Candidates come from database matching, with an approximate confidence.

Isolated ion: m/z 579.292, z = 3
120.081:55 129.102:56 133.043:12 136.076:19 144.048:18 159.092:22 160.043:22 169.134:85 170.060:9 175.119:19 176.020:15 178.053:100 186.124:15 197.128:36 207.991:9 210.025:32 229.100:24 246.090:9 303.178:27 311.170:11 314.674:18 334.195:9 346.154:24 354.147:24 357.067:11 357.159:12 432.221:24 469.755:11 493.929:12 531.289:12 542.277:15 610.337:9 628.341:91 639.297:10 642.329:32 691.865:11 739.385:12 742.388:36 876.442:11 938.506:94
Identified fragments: 175.12 is y1 +R, 303.18 is y2 +Q, 432.22 is y3 +E, 531.29 is y4 +V, 628.34 is y5 +P, 314.67 is y5^2+, 742.39 is y6 +N, 938.51 is y8 +PV, 469.76 is y8^2+, 642.33 is y11^2+ +C(cam)GK, 691.87 is y12^2+ +V, 493.93 is y13^3+ +P, 354.15 is b3 +C(pyrocam)LP, 610.34 is y5-H2O, 229.10 is a2, 169.13 is int. PV-CO, 186.12 is int. GK, 197.13 is int. PV, 311.17 is int. PVN, 346.15 is int. C(cam)GK, 357.16 is int. PVC(cam), 542.28 is int. PVC(cam)GK, 133.04 is immonium C(cam)
Putative peptide: C(pyrocam)LPVC(cam)GKPVNPVEQR
Assignment confidence: 0.70
Measured neutral mass: 1734.854 Da

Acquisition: Derived from Homo sapiens. The sample: material: aortic valve leaflet; extract: 4 M guanidine hydrochloride extract (core matrisome), deglycosylated. For digestion, trypsin was used. Tandem mass spectra were obtained on Q Exactive HF by means of HCD fragmentation.